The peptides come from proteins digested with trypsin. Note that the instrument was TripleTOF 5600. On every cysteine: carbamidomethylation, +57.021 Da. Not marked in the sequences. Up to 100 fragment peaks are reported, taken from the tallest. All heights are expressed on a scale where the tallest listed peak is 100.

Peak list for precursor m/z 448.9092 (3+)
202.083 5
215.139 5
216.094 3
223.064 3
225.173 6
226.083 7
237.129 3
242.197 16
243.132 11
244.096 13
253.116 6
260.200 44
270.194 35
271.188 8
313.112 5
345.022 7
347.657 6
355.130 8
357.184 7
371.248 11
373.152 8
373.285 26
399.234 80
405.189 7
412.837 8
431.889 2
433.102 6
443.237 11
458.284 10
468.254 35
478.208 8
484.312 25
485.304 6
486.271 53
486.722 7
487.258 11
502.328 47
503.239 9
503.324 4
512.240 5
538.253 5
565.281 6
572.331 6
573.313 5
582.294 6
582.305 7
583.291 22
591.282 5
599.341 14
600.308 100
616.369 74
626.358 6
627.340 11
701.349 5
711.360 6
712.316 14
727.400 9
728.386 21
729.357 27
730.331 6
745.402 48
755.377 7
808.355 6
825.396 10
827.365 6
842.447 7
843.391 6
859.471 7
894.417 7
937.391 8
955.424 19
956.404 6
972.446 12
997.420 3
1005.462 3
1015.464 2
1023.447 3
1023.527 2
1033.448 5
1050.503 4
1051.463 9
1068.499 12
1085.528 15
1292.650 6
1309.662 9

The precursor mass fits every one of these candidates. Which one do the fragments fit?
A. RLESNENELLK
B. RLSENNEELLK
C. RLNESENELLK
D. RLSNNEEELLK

A - RLESNENELLK.

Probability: 0.99
Peak labels:
  202.083 internal-SN
  226.083 internal-NE-H2O
  242.197 a2+
  244.096 internal-NE
  260.200 y2+
  270.194 b2+
  373.285 y3+
  399.234 b3+
  443.237 precursor-NH3+++
  468.254 b4-H2O+
  478.208 b8-NH3++
  484.312 y4-H2O+
  485.304 y4-NH3+
  486.271 b4+
  486.722 b8++
  502.328 y4+
  582.294 b5-H2O+
  583.291 b5-NH3+
  591.282 b10-NH3++
  599.341 y5-NH3+
  600.308 b5+
  616.369 y5+
  712.316 b6-NH3+
  727.400 y6-H2O+
  728.386 y6-NH3+
  729.357 b6+
  745.402 y6+
  825.396 b7-H2O+
  843.391 b7+
  955.424 b8-NH3+
  972.446 b8+
  1068.499 b9-NH3+
  1085.528 b9+